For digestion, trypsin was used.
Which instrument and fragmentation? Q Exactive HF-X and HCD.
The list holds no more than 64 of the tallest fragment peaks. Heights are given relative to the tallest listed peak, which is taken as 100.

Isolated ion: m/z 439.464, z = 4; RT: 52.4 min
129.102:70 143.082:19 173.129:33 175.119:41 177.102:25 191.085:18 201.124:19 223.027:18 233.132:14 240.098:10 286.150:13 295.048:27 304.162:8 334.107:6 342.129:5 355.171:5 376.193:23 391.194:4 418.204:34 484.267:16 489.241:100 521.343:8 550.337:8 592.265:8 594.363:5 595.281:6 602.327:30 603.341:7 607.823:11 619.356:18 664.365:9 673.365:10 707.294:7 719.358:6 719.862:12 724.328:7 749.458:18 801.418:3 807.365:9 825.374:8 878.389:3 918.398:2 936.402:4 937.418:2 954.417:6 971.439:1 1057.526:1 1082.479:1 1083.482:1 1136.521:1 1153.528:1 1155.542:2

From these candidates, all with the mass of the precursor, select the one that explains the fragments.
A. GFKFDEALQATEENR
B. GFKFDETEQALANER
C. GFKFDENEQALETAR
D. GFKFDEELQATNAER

B

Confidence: 99%
Marked peaks: 175.119 y1; 177.102 a2; 286.150 y2-18; 304.162 y2; 418.204 y3; 489.241 y4; 595.281 b5; 602.327 y5; 673.365 y6; 707.294 b6-17; 724.328 b6; 801.418 y7; 807.365 b7-18; 825.374 b7; 936.402 b8-18; 954.417 b8; 1082.479 b9; 1083.482 b9 M+1; 1153.528 b10